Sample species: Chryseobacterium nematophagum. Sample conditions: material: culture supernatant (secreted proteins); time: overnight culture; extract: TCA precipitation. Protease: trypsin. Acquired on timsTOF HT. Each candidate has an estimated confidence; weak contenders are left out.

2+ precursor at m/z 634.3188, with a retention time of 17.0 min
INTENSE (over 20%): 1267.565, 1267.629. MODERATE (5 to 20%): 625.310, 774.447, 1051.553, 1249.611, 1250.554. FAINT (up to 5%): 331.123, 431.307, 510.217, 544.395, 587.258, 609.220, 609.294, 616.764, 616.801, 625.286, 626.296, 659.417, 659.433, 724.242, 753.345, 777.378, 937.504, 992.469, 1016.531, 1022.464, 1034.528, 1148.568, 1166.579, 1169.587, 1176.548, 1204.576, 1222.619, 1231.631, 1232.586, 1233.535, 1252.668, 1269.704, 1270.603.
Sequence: TDNYDDIKKR
Confidence: very high, 99%
Elemental formula: C53H86N16O20 | Theoretical neutral mass: 1266.6204 Da | Bond coverage: 7 of 9 | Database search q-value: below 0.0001 | Neutral mass: 1266.623 Da
Peak identities: 331.123 is b3, 431.307 is y3, 544.395 is y4, 609.220 is b5, 625.310 is parent-H2O++, 659.417 is y5, 724.242 is b6, 774.447 is y6, 937.504 is y7, 1034.528 is y8-NH3, 1051.553 is y8, 1148.568 is y9-H2O, 1166.579 is y9, 1267.629 is parent